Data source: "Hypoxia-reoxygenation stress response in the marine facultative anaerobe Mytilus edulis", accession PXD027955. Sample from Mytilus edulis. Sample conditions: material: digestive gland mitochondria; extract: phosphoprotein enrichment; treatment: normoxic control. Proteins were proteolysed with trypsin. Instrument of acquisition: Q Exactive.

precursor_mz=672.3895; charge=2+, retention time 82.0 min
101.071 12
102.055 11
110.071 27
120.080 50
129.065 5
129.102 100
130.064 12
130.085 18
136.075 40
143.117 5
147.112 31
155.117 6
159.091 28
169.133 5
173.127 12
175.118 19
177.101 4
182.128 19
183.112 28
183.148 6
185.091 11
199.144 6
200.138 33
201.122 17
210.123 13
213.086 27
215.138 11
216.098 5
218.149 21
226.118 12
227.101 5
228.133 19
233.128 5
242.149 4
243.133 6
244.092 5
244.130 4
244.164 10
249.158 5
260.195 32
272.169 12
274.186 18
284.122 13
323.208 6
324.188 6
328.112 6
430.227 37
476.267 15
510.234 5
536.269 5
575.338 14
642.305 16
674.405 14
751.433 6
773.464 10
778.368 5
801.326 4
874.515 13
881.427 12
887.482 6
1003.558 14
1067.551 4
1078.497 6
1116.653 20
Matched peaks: y(1) +K (147.112), y(2) +I (260.195), y(4) +TD (476.267), y(5) +V (575.338), y(6) +V (674.405), y(7) +V (773.464), y(8) +T (874.515), y(9) +E (1003.558), y(10) +I (1116.653), b(2) +QV (228.133), y(1)-H2O (129.102), y(1)-NH3 (130.085), b(2)-H2O (210.123), b(3)-H2O (323.208), b(3)-NH3 (324.188), b(7)-H2O (751.433), b(10)-NH3 (1067.551), a(1) (101.071), a(2) (200.138), immonium E (102.055)
Top candidate: QVIETVVVTDIK - 0.99
Modifications: none | Chemical formula: C60H106N14O20 | Monoisotopic mass: 1342.7708 Da | Precursor error: -4.7 ppm | Backbone bonds with an ion: 9 of 11 | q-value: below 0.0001 | From protein: Protein 4.1 homolog,Cytoskeletal protein 4.1,Band 4.1-like protein 1,Band 4.1-like protein 2,Protein 4.1,Band 4.1-like protein 3 (MEDL_32026, A0A8S3SC82) | Species: Mytilus edulis | Observed mass: 1342.764 Da | Stretches of unproven order: Q1-V2, T9-D10